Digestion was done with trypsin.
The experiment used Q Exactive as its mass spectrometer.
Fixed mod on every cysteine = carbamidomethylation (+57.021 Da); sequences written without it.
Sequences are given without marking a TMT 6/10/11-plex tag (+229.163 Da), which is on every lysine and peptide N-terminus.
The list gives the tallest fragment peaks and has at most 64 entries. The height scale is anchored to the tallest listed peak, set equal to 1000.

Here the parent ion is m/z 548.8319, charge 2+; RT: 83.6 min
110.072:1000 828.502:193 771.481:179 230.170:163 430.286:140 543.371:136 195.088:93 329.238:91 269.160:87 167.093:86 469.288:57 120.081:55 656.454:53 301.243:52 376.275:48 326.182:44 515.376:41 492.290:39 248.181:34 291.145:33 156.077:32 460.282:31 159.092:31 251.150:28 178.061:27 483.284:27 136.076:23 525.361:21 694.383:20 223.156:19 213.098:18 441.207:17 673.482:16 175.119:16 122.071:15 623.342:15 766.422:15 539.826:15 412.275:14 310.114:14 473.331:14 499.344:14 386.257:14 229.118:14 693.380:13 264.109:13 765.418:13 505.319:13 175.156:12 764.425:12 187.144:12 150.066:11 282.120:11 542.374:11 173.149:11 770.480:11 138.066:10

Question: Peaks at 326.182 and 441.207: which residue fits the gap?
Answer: Peak-to-peak difference 115.025; matches aspartate (D), residue mass 115.027.

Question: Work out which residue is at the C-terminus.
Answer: Leucine or isoleucine, L/I.

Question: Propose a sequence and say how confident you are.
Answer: {"VTILDGHL": "very strong"}

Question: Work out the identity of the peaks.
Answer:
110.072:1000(imm H) 828.502:193(b6) 771.481:179(b5) 230.170:163(cleaved tag) 430.286:140(b2) 543.371:136(b3) 195.088:93(internal GH) 329.238:91(b1) 269.160:87(y2) 167.093:86(internal GH-CO) 469.288:57(unknown) 120.081:55(unknown) 656.454:53(b4) 301.243:52(a1) 376.275:48(unknown) 326.182:44(y3) 515.376:41(a3) 492.290:39(unknown) 248.181:34(unknown) 291.145:33(unknown) 156.077:32(unknown) 460.282:31(unknown) 159.092:31(unknown) 251.150:28(y2-H2O) 178.061:27(unknown) 483.284:27(b7++) 136.076:23(unknown) 525.361:21(b3-H2O) 694.383:20(unknown) 223.156:19(unknown) 213.098:18(unknown) 441.207:17(y4) 673.482:16(unknown) 175.119:16(unknown) 122.071:15(unknown) 623.342:15(unknown) 766.422:15(unknown) 539.826:15(precursor-H2O++) 412.275:14(b2-H2O) 310.114:14(internal DGH) 473.331:14(unknown) 499.344:14(unknown) 386.257:14(unknown) 229.118:14(internal LD) 693.380:13(unknown) 264.109:13(unknown) 765.418:13(unknown) 505.319:13(unknown) 175.156:12(unknown) 764.425:12(unknown) 187.144:12(unknown) 150.066:11(unknown) 282.120:11(unknown) 542.374:11(unknown) 173.149:11(unknown) 770.480:11(unknown) 138.066:10(unknown)

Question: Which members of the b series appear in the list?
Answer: b1, b2, b3, b4, b5, b6 and b7.

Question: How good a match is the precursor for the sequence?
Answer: The error is +0.1 ppm relative to the theoretical m/z of 548.8318.